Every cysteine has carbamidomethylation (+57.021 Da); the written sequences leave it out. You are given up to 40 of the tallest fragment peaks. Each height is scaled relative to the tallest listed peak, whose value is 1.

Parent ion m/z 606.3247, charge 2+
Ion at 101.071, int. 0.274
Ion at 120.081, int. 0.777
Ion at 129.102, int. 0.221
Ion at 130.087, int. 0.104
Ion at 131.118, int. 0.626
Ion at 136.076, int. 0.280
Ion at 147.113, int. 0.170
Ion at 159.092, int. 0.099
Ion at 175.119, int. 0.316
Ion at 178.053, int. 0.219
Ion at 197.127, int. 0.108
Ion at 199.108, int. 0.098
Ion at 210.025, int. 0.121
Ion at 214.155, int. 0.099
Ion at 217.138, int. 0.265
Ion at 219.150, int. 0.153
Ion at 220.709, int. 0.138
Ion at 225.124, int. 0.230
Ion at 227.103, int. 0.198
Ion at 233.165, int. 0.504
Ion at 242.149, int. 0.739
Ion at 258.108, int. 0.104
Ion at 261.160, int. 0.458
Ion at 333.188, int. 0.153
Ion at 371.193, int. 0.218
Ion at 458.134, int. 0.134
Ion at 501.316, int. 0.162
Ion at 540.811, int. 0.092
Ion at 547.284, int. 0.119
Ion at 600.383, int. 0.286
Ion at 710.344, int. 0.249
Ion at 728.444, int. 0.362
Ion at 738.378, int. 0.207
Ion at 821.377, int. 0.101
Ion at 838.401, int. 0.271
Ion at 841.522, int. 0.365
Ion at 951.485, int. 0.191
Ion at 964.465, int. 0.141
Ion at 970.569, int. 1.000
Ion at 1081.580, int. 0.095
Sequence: IFIQYVDTGR, probability 99%
Modifications: none; Calculated monoisotopic mass: 1210.6346 Da; Backbone bonds with an ion: 6 of 9; Precursor neutral mass: 1210.635 Da; Order not fixed by the main ion series: I1-F2, V6-D7, T8-G9
Assignments: [(120.081, "imm(F)"), (233.165, "a2"), (261.160, "b2"), (175.119, "y1"), (136.076, "imm(Y)"), (101.071, "imm(Q)"), (838.401, "y7"), (710.344, "y6"), (951.485, "y8"), (333.188, "y3"), (547.284, "y5"), (821.377, "y7-NH3")]

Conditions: Digestion enzyme: trypsin. Instrument for these spectra: Orbitrap Fusion. Peaks come from MaxQuant's processed lists, in which most multiply charged fragments are given as 1+.